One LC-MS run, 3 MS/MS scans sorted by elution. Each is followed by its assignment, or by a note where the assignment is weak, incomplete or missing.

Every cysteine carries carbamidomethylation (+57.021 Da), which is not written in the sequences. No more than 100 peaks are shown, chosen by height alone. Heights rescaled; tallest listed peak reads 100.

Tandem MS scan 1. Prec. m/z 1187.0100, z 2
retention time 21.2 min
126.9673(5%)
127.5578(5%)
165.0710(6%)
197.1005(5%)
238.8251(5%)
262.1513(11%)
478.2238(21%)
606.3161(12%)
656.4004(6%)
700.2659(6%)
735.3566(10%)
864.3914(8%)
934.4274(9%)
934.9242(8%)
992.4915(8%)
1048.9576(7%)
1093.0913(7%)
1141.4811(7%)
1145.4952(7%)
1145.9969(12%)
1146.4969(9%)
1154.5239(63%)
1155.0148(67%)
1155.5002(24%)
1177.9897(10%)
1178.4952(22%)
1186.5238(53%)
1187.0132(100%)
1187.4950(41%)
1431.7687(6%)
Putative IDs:
1) M[+15.9949]QNDTAENETTEKEEKSESR selected as M+1, probability 0.80
2) M[+15.9949]Q[+0.9840]NDTAENETTEKEEKSESR, probability 0.05
3) other, probability 0.15
Either deamidation, or the instrument picked a heavier isotope.
Protein: Caldesmon (CALD1, Q05682)
Organism: Homo sapiens
Annotation, taking the likeliest candidate: y2+ at 262.15; y4+ at 478.22; y5+ at 606.32; y6+ at 735.36; y7+ at 864.39; y16++ at 934.43; y16++ isotope at 934.92; y8+ at 992.49; y18++ at 1048.96; p-NH3++ at 1177.99; p-NH3++ isotope at 1178.50

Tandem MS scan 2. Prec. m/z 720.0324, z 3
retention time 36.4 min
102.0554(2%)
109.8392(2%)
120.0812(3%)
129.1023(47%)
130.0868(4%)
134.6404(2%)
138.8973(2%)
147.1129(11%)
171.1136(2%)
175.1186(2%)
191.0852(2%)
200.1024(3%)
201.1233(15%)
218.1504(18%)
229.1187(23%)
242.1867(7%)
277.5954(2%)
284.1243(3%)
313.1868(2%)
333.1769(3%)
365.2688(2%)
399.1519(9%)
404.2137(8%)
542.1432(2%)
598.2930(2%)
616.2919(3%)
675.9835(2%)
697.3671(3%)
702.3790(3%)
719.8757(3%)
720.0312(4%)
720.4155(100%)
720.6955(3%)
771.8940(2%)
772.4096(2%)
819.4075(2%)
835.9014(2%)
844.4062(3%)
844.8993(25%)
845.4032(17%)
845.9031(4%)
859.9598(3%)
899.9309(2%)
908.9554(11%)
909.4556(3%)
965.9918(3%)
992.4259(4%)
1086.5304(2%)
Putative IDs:
1) VELKGTVRPAN[+0.9840]DFNPDADAK, probability 0.80
2) other, probability 0.20
Annotation: Imm-E at 102.06; Imm-F at 120.08; y1-H2O+ at 129.10; y1-NH3+ at 130.09; y1+ at 147.11; a2+ at 201.12; y2+ at 218.15; b2+ at 229.12; int LK at 242.19; int PAN[+0.9840] at 284.12; y3+ at 333.18; int PAN[+0.9840]D at 399.15; y4+ at 404.21; y6+ at 616.29; p+++ at 720.03; b14++ at 771.89; y16-H2O++ at 835.90; y16++ at 844.90; y16++ isotope at 845.40; y16++ 2nd isotope at 845.90; y17-H2O++ at 899.93; y17++ at 908.96; y17++ isotope at 909.46; y9+ at 992.43

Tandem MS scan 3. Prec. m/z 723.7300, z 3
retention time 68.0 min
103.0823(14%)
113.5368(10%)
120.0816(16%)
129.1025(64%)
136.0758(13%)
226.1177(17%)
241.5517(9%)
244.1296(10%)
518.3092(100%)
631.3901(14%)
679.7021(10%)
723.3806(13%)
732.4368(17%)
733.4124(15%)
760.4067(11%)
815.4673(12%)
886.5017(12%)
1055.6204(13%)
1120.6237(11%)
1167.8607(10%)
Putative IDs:
1) DKGLVEKLTAYAM[+15.9949]TIPFVR selected as M+1, probability 0.90
Calculated mass: 2167.1711 Da
Protein: Trifunctional enzyme subunit alpha, mitochondrial (HADHA, P40939)
Organism: Homo sapiens
Annotation: Imm-F at 120.08; Imm-Y at 136.08; b2-H2O+ at 226.12; b2+ at 244.13; y4+ at 518.31; y5+ at 631.39; y6+ at 732.44; b14-H2O++ at 760.41; b10+ at 1055.62; y10-CH4SO+ at 1120.62

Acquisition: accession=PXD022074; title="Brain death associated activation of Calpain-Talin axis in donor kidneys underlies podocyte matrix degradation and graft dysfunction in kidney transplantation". The sample was taken from Homo sapiens. Recorded for this sample: run type: fraction series; material: kidney cortex biopsy, pooled; fraction: gel slice 10. Peptides were produced with trypsin as the protease. MS used: Q Exactive HF.